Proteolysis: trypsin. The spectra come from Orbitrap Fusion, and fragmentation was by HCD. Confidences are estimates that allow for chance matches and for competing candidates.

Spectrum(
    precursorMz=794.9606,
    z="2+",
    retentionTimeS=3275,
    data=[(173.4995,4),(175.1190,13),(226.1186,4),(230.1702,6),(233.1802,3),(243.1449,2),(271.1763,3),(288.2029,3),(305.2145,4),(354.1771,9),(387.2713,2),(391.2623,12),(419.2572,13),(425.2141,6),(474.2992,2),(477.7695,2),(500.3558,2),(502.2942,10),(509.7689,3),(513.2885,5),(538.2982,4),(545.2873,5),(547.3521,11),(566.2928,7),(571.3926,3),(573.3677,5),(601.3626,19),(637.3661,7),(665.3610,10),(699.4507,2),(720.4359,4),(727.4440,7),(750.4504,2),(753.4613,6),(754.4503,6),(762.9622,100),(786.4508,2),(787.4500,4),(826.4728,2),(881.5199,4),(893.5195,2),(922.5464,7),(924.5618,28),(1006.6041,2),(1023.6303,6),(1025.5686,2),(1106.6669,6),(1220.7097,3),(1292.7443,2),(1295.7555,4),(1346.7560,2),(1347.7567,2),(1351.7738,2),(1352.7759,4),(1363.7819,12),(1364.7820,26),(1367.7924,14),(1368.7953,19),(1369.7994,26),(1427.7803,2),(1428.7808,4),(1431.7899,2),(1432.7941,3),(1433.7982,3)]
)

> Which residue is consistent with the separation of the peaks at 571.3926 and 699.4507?
The gap is 128.0581, which matches glutamine (Q), residue mass 128.0586.

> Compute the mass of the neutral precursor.
That works out to 1587.907 Da: (m/z − 1.00728) × 2.

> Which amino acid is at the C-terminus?
Arginine, symbol R.

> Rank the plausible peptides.
[TMTpro]-NM[Oxidation]VPQQALVIR (prob. 99%)

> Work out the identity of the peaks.
762.9622,precursor-CH4SO++
924.5618,y8
601.3626,b3-CH4SO
175.1190,y1
419.2572,b1
391.2623,a1
665.3610,b3
502.2942,b2-CH4SO
354.1771,int(PQQ)
566.2928,b2
637.3661,a3
425.2141,int(PQQA)
1106.6669,y10-CH4SO
1023.6303,y9
538.2982,a2
305.2145,whole tag
288.2029,y2
271.1763,y2-NH3
571.3926,y5
387.2713,y3
1025.5686,b7-CH4SO
826.4728,b5-CH4SO
500.3558,y4
786.4508,precursor-NH3++
1006.6041,y9-NH3
699.4507,y6

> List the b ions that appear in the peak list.
b1, b2 and b3.

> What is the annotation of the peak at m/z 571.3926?
The m/z 571.3926 peak is y5, meaning the last 5 residues (ALVIR), charge 1+.